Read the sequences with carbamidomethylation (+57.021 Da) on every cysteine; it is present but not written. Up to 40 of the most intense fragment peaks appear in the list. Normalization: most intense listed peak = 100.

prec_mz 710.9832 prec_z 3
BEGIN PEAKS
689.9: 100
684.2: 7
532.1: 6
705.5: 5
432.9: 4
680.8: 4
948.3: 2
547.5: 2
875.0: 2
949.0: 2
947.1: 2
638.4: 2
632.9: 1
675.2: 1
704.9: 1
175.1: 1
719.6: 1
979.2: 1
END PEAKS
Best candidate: AM(ox)FGDRTNENDRYGQANR (confidence 90%)
Chemical formula: C85H131N31O32S | Share of listed intensity explained: 9% | Observed mass: 2129.928 Da
Matched peaks:
m/z 175.1: y1+
m/z 432.9: y7++
m/z 532.1: y13+++
m/z 547.5: y9++

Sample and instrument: Organisms in this study: Rhizobium sp. Leaf68 and Sphingomonas sp. Leaf257. The protein sample was treated with trypsin for digestion. Tandem mass spectra were obtained on Orbitrap Fusion by means of HCD fragmentation. Fragment tolerance: 0.5 m/z.